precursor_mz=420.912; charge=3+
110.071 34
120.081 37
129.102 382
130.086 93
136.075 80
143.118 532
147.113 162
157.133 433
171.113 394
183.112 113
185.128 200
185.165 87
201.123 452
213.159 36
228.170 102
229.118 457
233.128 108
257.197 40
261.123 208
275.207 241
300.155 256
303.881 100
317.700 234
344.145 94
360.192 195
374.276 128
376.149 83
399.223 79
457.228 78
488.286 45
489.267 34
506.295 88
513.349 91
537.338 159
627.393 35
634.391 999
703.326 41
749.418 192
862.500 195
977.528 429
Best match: VALDLDPYVKK
Reliability: 99%
Mods: none
Formula: C59H97N13O17
Calculated mass: 1259.7125 Da
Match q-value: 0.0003
Measured neutral mass: 1259.714 Da
Residues the ladder does not order: V1-A2
Marked peaks:
110.071 34 n/a
120.081 37 n/a
129.102 382 y1-H2O
130.086 93 y1-NH3
136.075 80 imm(Y)
143.118 532 a2
147.113 162 y1
157.133 433 int AL-CO
171.113 394 b2
183.112 113 n/a
185.128 200 int AL
185.165 87 n/a
201.123 452 int LD-CO
213.159 36 n/a
228.170 102 int VK
229.118 457 int LD
233.128 108 int PY-CO
257.197 40 y2-H2O
261.123 208 int PY
275.207 241 y2
300.155 256 int ALD
303.881 100 n/a
317.700 234 y5++
344.145 94 int DLD
360.192 195 int PYV
374.276 128 y3
376.149 83 int DPY
399.223 79 b4
457.228 78 int LDLD
488.286 45 int PYVK
489.267 34 y8++
506.295 88 n/a
513.349 91 n/a
537.338 159 y4
627.393 35 n/a
634.391 999 y5
703.326 41 n/a
749.418 192 y6
862.500 195 y7
977.528 429 y8

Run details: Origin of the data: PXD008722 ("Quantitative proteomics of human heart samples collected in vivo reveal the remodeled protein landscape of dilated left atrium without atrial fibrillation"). The sample was sourced from Homo sapiens. Proteolysis was carried out with trypsin. Note that the data were acquired on Q Exactive with HCD fragmentation.